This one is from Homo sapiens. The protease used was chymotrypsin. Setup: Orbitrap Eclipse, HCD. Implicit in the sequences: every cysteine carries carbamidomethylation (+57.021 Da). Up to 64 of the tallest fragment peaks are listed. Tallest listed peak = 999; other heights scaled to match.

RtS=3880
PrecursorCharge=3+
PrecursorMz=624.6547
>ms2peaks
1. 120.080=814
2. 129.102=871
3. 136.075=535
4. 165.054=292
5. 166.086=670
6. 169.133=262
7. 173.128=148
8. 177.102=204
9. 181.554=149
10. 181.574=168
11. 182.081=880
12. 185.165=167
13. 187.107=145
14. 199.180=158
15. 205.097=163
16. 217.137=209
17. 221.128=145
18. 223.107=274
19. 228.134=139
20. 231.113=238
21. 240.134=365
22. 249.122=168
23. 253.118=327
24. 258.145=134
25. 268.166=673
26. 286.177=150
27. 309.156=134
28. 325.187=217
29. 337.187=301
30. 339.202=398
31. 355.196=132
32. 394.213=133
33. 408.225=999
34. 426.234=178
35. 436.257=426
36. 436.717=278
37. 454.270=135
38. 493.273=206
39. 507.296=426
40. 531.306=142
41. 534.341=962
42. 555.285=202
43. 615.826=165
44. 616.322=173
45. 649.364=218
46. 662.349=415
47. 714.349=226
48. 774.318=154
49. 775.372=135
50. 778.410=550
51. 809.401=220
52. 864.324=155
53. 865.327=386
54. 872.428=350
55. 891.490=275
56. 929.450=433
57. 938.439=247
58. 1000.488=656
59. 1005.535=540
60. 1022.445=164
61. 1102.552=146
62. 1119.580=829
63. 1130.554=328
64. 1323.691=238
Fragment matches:
  166.086 y1 +F
  223.107 y2 +G
  872.428 y16^2
  555.285 b10^2
  1323.691 b12 +IT
  662.349 b12^2
  205.097 y2-18
  240.134 b2-17
  120.080 b2-18^2
Candidate peptides: {"KQLASEDISHITPTQGF": 0.90}
Error: -0.1 ppm; Share of listed intensity explained: 17%; Protein: ADP-ribosylation factor-like protein 3 (ARL3, P36405)
Probable second peptide in the scan: KNNIEDVRLF (2+, m/z 624.34): y4 534.341, y5 649.364, y6 778.410, y7 891.490, y8 1005.535, y9 1119.580